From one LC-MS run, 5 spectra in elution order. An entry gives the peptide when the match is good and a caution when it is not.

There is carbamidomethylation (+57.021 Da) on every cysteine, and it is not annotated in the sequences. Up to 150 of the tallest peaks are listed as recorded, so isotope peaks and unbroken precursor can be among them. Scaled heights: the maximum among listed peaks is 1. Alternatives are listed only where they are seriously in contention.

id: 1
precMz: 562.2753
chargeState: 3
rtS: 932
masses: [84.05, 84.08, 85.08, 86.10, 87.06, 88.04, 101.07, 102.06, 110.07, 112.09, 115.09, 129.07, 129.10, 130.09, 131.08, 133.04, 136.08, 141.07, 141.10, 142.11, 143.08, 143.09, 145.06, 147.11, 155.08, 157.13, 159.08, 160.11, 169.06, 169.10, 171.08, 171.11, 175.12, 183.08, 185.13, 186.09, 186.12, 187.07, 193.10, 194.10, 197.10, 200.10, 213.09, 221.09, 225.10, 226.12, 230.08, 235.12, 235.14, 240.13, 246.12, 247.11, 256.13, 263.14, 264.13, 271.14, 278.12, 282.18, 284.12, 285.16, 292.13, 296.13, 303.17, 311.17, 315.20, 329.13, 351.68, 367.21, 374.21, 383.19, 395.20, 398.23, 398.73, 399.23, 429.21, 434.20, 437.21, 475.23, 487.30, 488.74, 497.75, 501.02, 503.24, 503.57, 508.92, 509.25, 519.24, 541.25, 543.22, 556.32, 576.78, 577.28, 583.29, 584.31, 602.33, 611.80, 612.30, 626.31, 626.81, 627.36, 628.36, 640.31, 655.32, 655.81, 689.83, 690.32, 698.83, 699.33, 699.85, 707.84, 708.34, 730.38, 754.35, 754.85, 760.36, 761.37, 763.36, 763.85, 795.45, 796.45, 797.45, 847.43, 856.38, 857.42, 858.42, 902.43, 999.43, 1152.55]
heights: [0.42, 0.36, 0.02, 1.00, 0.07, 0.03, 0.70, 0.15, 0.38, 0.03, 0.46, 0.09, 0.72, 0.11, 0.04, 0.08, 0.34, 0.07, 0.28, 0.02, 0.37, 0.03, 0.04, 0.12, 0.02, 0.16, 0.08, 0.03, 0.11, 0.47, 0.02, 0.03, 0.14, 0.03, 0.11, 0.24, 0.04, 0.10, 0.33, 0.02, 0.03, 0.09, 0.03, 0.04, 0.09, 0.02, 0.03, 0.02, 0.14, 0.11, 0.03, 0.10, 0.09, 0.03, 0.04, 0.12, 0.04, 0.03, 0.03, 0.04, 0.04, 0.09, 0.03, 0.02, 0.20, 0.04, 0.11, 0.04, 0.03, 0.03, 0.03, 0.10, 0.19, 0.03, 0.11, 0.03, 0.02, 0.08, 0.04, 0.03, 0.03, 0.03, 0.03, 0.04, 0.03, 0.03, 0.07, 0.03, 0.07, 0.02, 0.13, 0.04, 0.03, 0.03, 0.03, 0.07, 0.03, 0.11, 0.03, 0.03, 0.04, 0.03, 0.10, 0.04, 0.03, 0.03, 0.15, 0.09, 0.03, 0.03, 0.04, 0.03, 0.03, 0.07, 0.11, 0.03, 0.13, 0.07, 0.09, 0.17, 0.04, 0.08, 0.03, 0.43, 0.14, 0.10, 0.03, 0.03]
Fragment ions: 147.11 y1; 315.20 y3; 475.23 y4; 760.36 y7; 857.42 y8; 429.21 y8²⁺; 541.25 y10²⁺; 1152.55 y11; 576.78 y11²⁺; 626.31 y12²⁺; 707.84 y13²⁺; 143.08 b2; 271.14 b3; 434.20 b4; 129.10 y1-H2O; 130.09 y1-NH3; 698.83 y13-H2O²⁺; 763.36 y14-NH3²⁺; 115.09 a2; 284.12 int PGE; 296.13 int AAH(+15.99); 329.13 int CPA; 383.19 int PGEV; 395.20 int VAAH(+15.99); 543.22 int PGEVC; 84.05 imm. E-H2O; 84.08 imm. K-NH3; 101.07 imm. Q; 102.06 imm. E; 110.07 imm. H; 133.04 imm. C(cam); 136.08 imm. Y; 85.08 imm. K-NH3+i; 577.28 y11²⁺+i; 626.81 y12²⁺+i; 699.33 y13-H2O²⁺+i; 708.34 y13²⁺+i; 761.37 y7+i; 763.85 y14-NH3²⁺+i; 858.42 y8+i
Plausible peptides:
  AAQYVAAH(+15.99)PGEVCPAK: more likely than not

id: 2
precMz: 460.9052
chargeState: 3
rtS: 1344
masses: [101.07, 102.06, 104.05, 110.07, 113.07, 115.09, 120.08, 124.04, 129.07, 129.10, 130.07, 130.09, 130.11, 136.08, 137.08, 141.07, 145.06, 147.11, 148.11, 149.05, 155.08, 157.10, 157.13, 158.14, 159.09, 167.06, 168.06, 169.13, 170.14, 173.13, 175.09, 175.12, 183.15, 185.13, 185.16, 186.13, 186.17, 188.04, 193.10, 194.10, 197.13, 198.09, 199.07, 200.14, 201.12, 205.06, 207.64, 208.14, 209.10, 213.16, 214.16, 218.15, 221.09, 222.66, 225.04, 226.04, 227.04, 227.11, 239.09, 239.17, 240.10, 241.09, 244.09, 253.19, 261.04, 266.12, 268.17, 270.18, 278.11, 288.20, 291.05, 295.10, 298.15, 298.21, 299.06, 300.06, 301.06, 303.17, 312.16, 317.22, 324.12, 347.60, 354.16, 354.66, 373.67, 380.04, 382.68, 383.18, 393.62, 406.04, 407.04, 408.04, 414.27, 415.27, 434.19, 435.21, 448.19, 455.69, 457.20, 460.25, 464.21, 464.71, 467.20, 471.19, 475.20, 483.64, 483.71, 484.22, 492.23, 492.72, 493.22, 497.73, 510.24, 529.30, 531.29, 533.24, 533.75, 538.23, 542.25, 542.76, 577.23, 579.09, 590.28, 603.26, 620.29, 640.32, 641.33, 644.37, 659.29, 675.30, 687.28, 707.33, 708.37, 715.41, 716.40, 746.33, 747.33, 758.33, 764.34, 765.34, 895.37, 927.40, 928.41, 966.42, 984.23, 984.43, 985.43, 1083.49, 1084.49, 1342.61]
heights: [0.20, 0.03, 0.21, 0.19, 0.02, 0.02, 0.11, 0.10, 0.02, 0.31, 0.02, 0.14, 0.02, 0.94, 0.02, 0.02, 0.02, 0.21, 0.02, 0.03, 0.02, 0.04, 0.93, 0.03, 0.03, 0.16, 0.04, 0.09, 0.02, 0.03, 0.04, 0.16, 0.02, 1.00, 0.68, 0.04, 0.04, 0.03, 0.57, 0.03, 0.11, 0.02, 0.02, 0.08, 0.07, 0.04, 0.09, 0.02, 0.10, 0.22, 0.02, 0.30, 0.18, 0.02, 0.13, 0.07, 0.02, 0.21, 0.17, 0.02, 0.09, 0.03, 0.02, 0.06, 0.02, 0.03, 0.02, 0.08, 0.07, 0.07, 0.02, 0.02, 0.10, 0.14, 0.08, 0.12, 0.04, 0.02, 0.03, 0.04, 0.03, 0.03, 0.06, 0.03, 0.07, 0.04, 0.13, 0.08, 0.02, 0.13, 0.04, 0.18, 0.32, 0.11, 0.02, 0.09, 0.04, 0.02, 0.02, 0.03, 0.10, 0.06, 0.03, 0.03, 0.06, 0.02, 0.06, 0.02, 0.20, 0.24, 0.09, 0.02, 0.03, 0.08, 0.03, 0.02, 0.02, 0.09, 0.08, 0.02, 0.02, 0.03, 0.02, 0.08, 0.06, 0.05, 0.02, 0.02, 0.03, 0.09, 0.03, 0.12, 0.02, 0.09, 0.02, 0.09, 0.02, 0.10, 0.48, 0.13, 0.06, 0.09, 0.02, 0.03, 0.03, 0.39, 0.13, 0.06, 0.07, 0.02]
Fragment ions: 227.11 y2; 298.15 y3; 435.21 y4; 492.23 y5; 620.29 y6; 354.16 y7²⁺; 764.34 y8; 382.68 y8²⁺; 927.40 y9; 464.21 y9²⁺; 984.43 y10; 492.72 y10²⁺; 1083.49 y11; 542.25 y11²⁺; 185.13 b2; 298.21 b3; 209.10 y2-H2O; 603.26 y6-NH3; 746.33 y8-H2O; 373.67 y8-H2O²⁺; 455.69 y9-NH3²⁺; 966.42 y10-H2O; 483.71 y10-H2O²⁺; 533.24 y11-H2O²⁺; 590.28 y12-NH3²⁺; 157.13 a2; 129.10 int VG-CO; 145.06 int GS; 157.10 int VG; 185.16 int IV-CO; 193.10 int GY-CO; 213.16 int IV; 221.09 int GY; 266.12 int GHA; 270.18 int IVG; 278.11 int GYG; 101.07 imm. Q; 110.07 imm. H; 136.08 imm. Y; 130.11 int VG-CO+i; 137.08 imm. Y+i; 158.14 a2+i; 186.13 b2+i; 186.17 int IV-CO+i; 194.10 int GY-CO+i; 214.16 int IV+i; 354.66 y7²⁺+i; 383.18 y8²⁺+i; 464.71 y9²⁺+i; 484.22 y10-H2O²⁺+i; 493.22 y10²⁺+i; 533.75 y11-H2O²⁺+i; 542.76 y11²⁺+i; 747.33 y8-H2O+i; 765.34 y8+i; 985.43 y10+i; 1084.49 y11+i
Plausible peptides:
  IAIVGYGSQGHAHA: almost certain

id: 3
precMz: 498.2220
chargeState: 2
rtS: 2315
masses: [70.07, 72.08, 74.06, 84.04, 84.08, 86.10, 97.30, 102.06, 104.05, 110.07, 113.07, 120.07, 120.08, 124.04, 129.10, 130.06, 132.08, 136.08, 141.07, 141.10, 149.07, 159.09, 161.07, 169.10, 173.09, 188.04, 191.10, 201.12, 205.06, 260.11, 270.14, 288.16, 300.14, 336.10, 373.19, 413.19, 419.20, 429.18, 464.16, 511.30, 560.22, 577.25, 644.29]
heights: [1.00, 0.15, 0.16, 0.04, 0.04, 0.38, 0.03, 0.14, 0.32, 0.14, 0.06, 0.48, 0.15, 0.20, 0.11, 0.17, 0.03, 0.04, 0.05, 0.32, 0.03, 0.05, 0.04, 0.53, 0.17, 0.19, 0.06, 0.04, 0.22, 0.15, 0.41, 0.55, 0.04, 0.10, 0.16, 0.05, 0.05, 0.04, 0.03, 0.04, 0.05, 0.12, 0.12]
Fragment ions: 120.07 y1; 191.10 y2; 288.16 y3; 419.20 y4; 205.06 b2; 336.10 b3; 464.16 b4; 577.25 b5; 102.06 y1-H2O; 173.09 y2-H2O; 270.14 y3-H2O; 141.07 b2-CH4SO; 560.22 b5-NH3; 644.29 b6-CH4SO; 141.10 int PA-CO; 169.10 int PA; 260.11 int MQ; 300.14 int MPA; 373.19 int MQL; 70.07 imm. P; 74.06 imm. T; 84.04 imm. Q-NH3; 86.10 imm. L/I; 104.05 imm. M
Plausible peptides:
  GM(+15.99)MQLMPAT: highly likely

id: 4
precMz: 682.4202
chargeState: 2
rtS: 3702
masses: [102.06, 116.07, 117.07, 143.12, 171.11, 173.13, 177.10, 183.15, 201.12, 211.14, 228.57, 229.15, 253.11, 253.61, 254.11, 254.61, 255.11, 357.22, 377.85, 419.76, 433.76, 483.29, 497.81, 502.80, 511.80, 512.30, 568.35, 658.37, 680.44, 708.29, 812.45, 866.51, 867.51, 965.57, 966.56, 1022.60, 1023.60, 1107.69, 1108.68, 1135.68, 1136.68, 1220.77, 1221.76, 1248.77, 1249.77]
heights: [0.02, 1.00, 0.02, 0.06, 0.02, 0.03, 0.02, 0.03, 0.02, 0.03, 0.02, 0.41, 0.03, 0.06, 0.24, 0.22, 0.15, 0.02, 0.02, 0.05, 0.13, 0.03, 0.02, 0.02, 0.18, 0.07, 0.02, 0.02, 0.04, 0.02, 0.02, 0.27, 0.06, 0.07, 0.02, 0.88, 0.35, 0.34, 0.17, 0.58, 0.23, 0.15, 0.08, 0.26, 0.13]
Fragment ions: 116.07 y1; 229.15 y2; 201.12 b2; 357.22 b3; 680.44 b6; 866.51 b8; 433.76 b8²⁺; 483.29 b9²⁺; 1022.60 b10; 511.80 b10²⁺; 1135.68 b11; 568.35 b11²⁺; 1248.77 b12; 211.14 y2-H2O; 502.80 b10-H2O²⁺; 173.13 a2; 1107.69 a11; 1220.77 a12; 143.12 int LG-CO; 171.11 int LG; 102.06 imm. E; 117.07 y1+i; 512.30 b10²⁺+i; 867.51 b8+i; 1023.60 b10+i; 1108.68 a11+i; 1136.68 b11+i; 1221.76 a12+i; 1249.77 b12+i
Plausible peptides:
  TVRPILGEVGILP: almost certain

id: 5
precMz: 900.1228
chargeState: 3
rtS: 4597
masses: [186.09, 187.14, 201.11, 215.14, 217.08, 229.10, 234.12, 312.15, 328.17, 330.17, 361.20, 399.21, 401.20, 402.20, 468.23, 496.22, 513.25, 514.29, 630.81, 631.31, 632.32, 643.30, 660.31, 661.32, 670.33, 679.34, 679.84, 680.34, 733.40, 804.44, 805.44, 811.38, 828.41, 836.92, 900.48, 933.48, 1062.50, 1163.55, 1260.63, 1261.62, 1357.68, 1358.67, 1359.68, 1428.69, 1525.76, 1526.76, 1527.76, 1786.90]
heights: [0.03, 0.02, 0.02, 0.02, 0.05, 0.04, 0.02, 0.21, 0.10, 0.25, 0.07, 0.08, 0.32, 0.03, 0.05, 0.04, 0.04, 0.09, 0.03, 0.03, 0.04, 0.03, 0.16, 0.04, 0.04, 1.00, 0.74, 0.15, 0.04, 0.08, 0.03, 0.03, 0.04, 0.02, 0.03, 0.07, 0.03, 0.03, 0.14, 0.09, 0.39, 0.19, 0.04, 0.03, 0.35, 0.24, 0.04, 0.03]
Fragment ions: 361.20 y2; 733.40 y6; 804.44 y7; 933.48 y8; 1163.55 y10; 1260.63 y11; 630.81 y11²⁺; 1357.68 y12; 679.34 y12²⁺; 1525.76 y14; 836.92 y15²⁺; 1786.90 y16; 217.08 b2; 330.17 b3; 401.20 b4; 514.29 b5; 670.33 y12-H2O²⁺; 828.41 y15-NH3²⁺; 312.15 b3-H2O; 186.09 int AN; 187.14 int TL-CO; 201.11 int PM-CO; 215.14 int TL; 229.10 int PM; 328.17 int PMV; 399.21 int PMVA; 513.25 int PMVAN; 402.20 b4+i; 631.31 y11²⁺+i; 679.84 y12²⁺+i; 680.34 y12²⁺+2i; 805.44 y7+i; 1358.67 y12+i; 1359.68 y12+2i; 1526.76 y14+i; 1527.76 y14+2i
Plausible peptides:
  DTLALPMVANFPAPPTEEASTAIWR: almost certain

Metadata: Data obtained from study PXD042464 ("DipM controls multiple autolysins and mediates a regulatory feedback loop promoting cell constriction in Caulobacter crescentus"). Source species: Caulobacter vibrioides. The study maps protein interaction partners of the cell-division regulator DipM and its autolysin targets in Caulobacter crescentus by crosslinking co-immunoprecipitation and mass spectrometry. These runs belong to the SdpA-FLAG bait experiment, in which the FLAG-tagged lytic transglycosylase SdpA is compared with an untagged SdpA control strain. Formaldehyde-crosslinked cells grown in M2G with xylose were lysed (French press, Triton X-100), anti-FLAG magnetic bead pull-down, on-bead trypsin digestion, C18 cleanup, LC-MS/MS on Q Exactive Plus. Sample conditions: strain: NA1000 derivative; material: cells; extract: anti-FLAG co-immunoprecipitation after formaldehyde crosslinking. The protease here was trypsin. Instrument used: Q Exactive Plus. Fragmentation used: HCD.